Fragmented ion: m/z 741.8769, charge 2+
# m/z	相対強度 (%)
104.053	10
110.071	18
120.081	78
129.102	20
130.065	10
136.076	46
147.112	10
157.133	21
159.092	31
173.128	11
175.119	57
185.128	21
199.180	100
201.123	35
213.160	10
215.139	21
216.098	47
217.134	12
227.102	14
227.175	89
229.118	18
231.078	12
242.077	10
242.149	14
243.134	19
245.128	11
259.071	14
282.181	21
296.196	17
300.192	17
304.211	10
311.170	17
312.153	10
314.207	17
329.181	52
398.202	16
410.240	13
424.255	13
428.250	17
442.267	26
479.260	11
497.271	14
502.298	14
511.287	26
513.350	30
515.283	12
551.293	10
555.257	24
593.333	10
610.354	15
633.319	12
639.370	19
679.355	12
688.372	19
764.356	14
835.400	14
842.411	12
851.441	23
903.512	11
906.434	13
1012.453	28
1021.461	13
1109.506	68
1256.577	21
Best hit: LIFPC[Carboxymethyl]YWLVDR (very strong)
Mods: carboxymethylation on C5 | Chemical formula: C72H103N15O17S | Calculated monoisotopic mass: 1481.7377 Da | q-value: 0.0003 | Precursor neutral mass: 1481.739 Da | Peptide ends: one end was not made by the enzyme
Peaks accounted for:
m/z 120.081: imm(F)
m/z 136.076: imm(Y)
m/z 159.092: imm(W)
m/z 175.119: y1
m/z 199.180: a2
m/z 213.160: LV internal
m/z 217.134: FP-28 internal
m/z 227.175: b2
m/z 245.128: FP internal
m/z 502.298: y4
m/z 555.257: y8^2
m/z 688.372: y5
m/z 851.441: y6
m/z 1012.453: y7
m/z 1109.506: y8
m/z 1256.577: y9

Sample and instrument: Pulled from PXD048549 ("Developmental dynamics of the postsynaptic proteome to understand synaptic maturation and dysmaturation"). The study covers Callithrix jacchus and Mus musculus. Postsynaptic density purified by differential and sucrose gradient centrifugation; reduction, carboxymethylation, desalting, trypsin digestion; nano-LC C18 250 min gradient on Q Exactive HF-X, positive mode, top-10 data-dependent acquisition, label-free quantification. Sample details: health: normal; time: adult; extract: postsynaptic density fraction. The protease here was trypsin. Setup: Q Exactive HF-X, HCD.